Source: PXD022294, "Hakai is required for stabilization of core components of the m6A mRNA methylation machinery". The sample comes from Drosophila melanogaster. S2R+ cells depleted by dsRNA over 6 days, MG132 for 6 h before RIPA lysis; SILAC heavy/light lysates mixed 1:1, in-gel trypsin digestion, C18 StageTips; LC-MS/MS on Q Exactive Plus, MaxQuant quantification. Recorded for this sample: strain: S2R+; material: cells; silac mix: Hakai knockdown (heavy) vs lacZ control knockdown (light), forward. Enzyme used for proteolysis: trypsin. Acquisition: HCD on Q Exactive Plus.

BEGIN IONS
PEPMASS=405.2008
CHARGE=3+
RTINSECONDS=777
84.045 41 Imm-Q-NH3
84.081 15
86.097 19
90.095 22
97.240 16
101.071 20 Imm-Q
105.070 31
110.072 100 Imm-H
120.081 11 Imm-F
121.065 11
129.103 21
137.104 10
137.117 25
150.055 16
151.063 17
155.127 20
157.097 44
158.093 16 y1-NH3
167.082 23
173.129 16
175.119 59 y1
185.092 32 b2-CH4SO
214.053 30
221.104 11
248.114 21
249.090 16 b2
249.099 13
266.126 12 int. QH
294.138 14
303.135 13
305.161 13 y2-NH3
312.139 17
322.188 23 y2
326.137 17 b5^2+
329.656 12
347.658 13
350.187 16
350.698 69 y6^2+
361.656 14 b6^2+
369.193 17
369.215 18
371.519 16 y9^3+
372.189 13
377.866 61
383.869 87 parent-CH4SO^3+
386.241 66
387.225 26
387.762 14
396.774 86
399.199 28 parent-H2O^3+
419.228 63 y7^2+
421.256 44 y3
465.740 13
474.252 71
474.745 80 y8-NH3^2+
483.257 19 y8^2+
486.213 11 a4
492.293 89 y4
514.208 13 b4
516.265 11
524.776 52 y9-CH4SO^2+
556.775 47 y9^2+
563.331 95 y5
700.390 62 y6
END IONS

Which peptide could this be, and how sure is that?
1) TM(ox)QHHAAVFR (0.99)